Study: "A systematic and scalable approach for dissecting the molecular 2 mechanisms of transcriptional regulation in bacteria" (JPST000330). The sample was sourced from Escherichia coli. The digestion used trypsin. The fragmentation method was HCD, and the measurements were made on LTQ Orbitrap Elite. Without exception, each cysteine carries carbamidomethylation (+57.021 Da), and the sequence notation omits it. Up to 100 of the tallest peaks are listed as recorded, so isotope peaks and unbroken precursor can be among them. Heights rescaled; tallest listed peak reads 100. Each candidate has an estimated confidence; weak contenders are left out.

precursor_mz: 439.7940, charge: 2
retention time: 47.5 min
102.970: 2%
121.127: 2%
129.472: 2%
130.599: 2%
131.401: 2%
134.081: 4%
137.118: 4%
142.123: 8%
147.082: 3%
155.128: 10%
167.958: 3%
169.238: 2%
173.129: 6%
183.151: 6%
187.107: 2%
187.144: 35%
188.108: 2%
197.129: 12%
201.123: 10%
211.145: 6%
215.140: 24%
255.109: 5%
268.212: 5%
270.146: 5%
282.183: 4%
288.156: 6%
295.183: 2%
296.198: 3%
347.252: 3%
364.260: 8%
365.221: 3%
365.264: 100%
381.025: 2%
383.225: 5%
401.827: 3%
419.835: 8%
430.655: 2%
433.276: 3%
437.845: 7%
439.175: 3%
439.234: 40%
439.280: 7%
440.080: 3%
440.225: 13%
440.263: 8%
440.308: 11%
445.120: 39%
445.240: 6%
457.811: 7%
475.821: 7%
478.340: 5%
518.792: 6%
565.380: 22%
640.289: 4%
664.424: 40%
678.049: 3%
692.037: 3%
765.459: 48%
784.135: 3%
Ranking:
1. ITVSIPLK(+8.01) (0.99)
Elemental formula: C35[13C]6H75N7[15N]2O11
Backbone bonds with an ion: 6 of 7
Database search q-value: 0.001
Source protein: Met repressor (metJ, P0A8U8)
Location: 25-32
Neutral mass: 877.573 Da
Interpreted peaks:
y1: 155.128
y2: 268.212
y3: 365.264
y4: 478.340
y5: 565.380
b2: 215.140
y1-H2O: 137.118
y3-H2O: 347.252
b2-H2O: 197.129
b3-H2O: 296.198
b4-H2O: 383.225
a2: 187.144
int TV-CO: 173.129
int IP-CO: 183.151
int VS: 187.107
int TV: 201.123
int IP: 211.145
int TVS-H2O: 270.146
int TVS: 288.156